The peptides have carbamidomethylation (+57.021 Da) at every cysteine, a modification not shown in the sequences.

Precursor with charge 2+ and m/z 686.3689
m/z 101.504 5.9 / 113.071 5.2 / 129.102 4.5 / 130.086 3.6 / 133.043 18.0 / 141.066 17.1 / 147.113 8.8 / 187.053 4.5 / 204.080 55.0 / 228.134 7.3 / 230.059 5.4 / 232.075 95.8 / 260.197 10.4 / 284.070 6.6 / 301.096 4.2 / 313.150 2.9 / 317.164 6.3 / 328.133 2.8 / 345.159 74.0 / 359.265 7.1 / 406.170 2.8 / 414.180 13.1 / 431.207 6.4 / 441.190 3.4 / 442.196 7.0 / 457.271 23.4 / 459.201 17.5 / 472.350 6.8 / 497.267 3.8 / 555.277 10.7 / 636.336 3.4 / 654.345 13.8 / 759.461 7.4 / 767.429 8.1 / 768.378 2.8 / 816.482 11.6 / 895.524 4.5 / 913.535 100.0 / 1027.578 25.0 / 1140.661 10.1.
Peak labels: 147.11: y1 +K, 260.20: y2 +L, 359.27: y3 +V, 472.35: y4 +I, 759.46: y7 +GTE, 816.48: y8 +G, 913.54: y9 +P, 457.27: y9++, 1027.58: y10 +N, 1140.66: y11 +L, 232.08: b2 +CA, 345.16: b3 +L, 459.20: b4 +N, 129.10: y1-H2O, 130.09: y1-NH3, 895.52: y9-H2O, 441.19: b4-H2O, 133.04: a1, 204.08: a2, 317.16: a3, 431.21: a4, 228.13: internal LN, 313.15: internal PGGT, 442.20: internal PGGTE, 555.28: internal PGGTEI
Top candidate: CALNPGGTEIVLK
Confidence: 0.99
Modified residues: only the fixed ones
Monoisotopic mass: 1370.7228 Da
Precursor mass error: +0.3 ppm
Intensity explained: 84%
Bond coverage: 9 of 12
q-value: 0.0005
Organism: Porites lobata
Precursor neutral mass: 1370.723 Da
Peptide ends: one end was not made by the enzyme
Residues whose order the peaks leave open: C1-A2, G7-E9

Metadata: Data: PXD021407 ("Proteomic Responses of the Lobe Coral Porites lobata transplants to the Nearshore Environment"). In terms of species, the sample is from Porites lobata. Digested with trypsin. The instrument in this experiment was Q Exactive; ions were fragmented by HCD.